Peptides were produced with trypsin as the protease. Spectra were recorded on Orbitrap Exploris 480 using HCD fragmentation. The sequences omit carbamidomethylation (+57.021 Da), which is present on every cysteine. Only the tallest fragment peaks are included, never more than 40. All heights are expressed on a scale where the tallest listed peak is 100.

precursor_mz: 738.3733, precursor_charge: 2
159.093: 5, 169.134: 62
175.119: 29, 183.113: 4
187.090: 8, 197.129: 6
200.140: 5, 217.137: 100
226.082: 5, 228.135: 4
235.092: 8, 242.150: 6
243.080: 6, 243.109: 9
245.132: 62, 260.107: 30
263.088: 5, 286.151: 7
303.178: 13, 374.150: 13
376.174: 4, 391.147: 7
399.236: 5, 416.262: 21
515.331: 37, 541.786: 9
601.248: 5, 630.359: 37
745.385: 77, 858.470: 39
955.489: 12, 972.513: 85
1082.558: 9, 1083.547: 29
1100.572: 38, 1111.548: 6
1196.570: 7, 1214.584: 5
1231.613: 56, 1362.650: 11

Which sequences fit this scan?
1) IMMQNIDDVLQR | 99%

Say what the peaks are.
[(175.12, "y(1)"), (303.18, "y(2)"), (416.26, "y(3)"), (515.33, "y(4)"), (630.36, "y(5)"), (745.39, "y(6)"), (858.47, "y(7)"), (972.51, "y(8)"), (1100.57, "y(9)"), (1231.61, "y(10)"), (1362.65, "y(11)"), (245.13, "b(2)"), (376.17, "b(3)"), (286.15, "y(2)-NH3"), (399.24, "y(3)-NH3"), (955.49, "y(8)-NH3"), (1082.56, "y(9)-H2O"), (1083.55, "y(9)-NH3"), (541.79, "y(9)-H2O++"), (1214.58, "y(10)-NH3"), (601.25, "b(5)-NH3"), (217.14, "a(2)"), (200.14, "internal NI-CO"), (228.14, "internal NI"), (235.09, "internal MM-CO"), (242.15, "internal LQ"), (243.11, "internal QN"), (260.11, "internal MQ"), (263.09, "internal MM"), (374.15, "internal MQN"), (391.15, "internal MMQ")]

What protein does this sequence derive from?
Vesicle-trafficking protein SEC22b-B (A0A8R2AJT8), residues 152 to 163.

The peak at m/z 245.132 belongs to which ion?
The annotation at m/z 245.132 is b(2), which stands for the first 2 residues (IM), charge 1+.